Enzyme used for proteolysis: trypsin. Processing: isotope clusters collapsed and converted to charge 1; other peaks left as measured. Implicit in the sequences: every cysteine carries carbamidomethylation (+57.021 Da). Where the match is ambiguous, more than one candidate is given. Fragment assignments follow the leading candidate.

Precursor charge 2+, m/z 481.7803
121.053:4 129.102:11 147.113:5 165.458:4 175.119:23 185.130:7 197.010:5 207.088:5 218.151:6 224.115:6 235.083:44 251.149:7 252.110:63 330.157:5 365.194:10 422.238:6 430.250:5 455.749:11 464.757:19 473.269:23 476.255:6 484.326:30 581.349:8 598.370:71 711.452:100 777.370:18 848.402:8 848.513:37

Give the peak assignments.
* 175.119 = y1
* 484.326 = y4
* 598.370 = y5
* 711.452 = y6
* 848.513 = y7
* 252.110 = b2
* 365.194 = b3
* 235.083 = b2-NH3
* 224.115 = a2
* 473.269 = precursor-NH3 2+
* 251.149 = HL internal

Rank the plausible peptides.
NHLNPLVR
Estimated confidence: 99%

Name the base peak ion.
That peak, m/z 711.452, is y6: the last 6 residues (LNPLVR), charge 1+.

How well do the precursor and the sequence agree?
Calculation gives m/z 481.7802, hence an error of +0.3 ppm.

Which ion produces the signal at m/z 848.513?
m/z 848.513, ion y7, the last 7 residues (HLNPLVR), charge 1+.